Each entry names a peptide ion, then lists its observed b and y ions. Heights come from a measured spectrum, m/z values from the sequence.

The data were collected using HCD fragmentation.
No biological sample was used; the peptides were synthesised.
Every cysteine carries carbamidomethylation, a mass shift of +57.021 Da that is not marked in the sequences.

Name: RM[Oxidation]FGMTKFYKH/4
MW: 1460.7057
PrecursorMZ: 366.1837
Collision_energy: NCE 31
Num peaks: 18
152.576 30 b2²⁺
156.077 999 y1
226.110 20 b3²⁺
254.620 20 b4²⁺
284.172 60 y2
297.655 20 y4²⁺
304.144 420 b2
361.703 50 y5²⁺
412.227 120 y6²⁺
447.235 70 y3
451.212 110 b3
477.747 70 y7²⁺
506.258 90 y8²⁺
508.234 100 b4
579.792 20 y9²⁺
594.303 140 y4
722.398 50 y5
823.446 50 y6

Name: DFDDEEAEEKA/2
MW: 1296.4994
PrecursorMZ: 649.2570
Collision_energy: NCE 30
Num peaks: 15
218.150 330 y2
263.103 669 b2
347.193 270 y3
378.130 270 b3
476.235 170 y4
493.157 100 b4
547.272 330 y5
591.743 20 y10²⁺
622.199 60 b5
676.315 260 y6
751.242 30 b6
805.357 250 y7
822.279 30 b7
920.384 400 y8
1035.411 999 y9

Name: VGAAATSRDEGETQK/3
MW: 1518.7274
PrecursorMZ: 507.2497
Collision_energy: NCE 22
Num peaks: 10
157.097 140 b2
228.134 90 b3
299.171 50 b4
370.208 20 b5
525.247 30 y9²⁺
575.770 170 y10²⁺
611.289 330 y11²⁺
646.807 360 y12²⁺
682.326 480 y13²⁺
710.837 999 y14²⁺

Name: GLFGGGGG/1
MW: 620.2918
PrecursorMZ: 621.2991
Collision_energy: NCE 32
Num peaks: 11
133.061 340 y2
171.113 180 b2
190.082 470 y3
247.104 509 y4
304.125 969 y5
318.181 280 b3
375.203 250 b4
432.224 110 b5
451.194 999 y6
489.246 140 b6
546.267 70 b7

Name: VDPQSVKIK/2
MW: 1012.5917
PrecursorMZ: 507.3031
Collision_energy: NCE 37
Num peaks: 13
147.113 290 y1
215.103 220 b2
260.197 150 y2
351.729 20 y6²⁺
388.292 180 y3
400.255 999 y7²⁺
457.769 50 y8²⁺
487.360 90 y4
527.246 10 b5
574.392 589 y5
702.451 300 y6
799.504 380 y7
914.531 30 y8

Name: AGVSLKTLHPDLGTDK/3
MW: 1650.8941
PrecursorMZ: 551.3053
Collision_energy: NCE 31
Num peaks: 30
129.066 111 b2
147.113 721 y1
228.134 194 b3
262.140 111 y2
315.166 83 b4
363.187 83 y3
373.190 943 y7²⁺
420.209 139 y4
441.719 111 y8²⁺
454.272 222 b9²⁺
498.261 55 y9²⁺
533.293 472 y5
548.785 194 y10²⁺
556.345 28 b6
560.311 139 b11²⁺
612.833 416 y11²⁺
645.364 55 b13²⁺
648.320 250 y6
657.393 83 b7
669.375 361 y12²⁺
712.891 860 y13²⁺
745.373 999 y7
753.402 194 b15²⁺
762.425 139 y14²⁺
770.477 194 b8
790.936 111 y15²⁺
882.432 111 y8
907.536 250 b9
995.516 55 y9
1096.563 83 y10

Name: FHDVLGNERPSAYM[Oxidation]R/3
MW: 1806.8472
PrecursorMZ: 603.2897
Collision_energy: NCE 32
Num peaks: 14
175.119 61 y1
285.135 711 b2
400.162 212 b3
448.724 30 y7²⁺
499.230 76 b4
513.245 15 y8²⁺
570.267 136 y9²⁺
598.777 151 y10²⁺
612.314 30 b5
655.320 212 y11²⁺
704.854 318 y12²⁺
740.340 61 y6
762.367 999 y13²⁺
830.897 30 y14²⁺

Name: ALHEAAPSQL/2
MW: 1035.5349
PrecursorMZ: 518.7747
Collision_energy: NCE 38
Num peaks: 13
132.102 150 y1
260.160 30 y2
297.156 10 b6²⁺
322.187 340 b3
345.682 60 b7²⁺
347.193 10 y3
389.198 10 b8²⁺
444.245 40 y4
451.230 390 b4
522.267 659 b5
593.304 999 b6
690.357 20 b7
777.389 30 b8

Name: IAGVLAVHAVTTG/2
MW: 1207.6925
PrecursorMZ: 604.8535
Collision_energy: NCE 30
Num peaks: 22
177.087 529 y2
185.128 999 b2
242.150 959 b3
278.135 250 y3
341.218 589 b4
381.237 40 b8²⁺
416.756 110 b9²⁺
454.302 50 b5
466.290 50 b10²⁺
525.340 80 b6
585.299 350 y6
624.408 50 b7
684.367 170 y7
755.405 270 y8
761.467 80 b8
832.504 290 b9
868.489 739 y9
931.572 450 b10
967.557 80 y10
1024.579 579 y11
1032.620 150 b11
1095.616 320 y12

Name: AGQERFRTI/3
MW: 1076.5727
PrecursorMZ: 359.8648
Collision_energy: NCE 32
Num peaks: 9
129.066 80 b2
132.102 50 y1
233.150 50 y2
346.714 70 y5²⁺
389.251 50 y3
411.235 60 y6²⁺
475.264 140 y7²⁺
503.775 999 y8²⁺
536.319 110 y4

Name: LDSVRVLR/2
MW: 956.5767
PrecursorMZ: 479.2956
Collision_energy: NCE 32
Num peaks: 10
175.119 380 y1
229.118 100 b2
288.203 40 y2
316.150 40 b3
365.240 999 y6²⁺
387.271 60 y3
422.754 60 y7²⁺
571.320 40 b5
670.388 50 b6
783.472 110 b7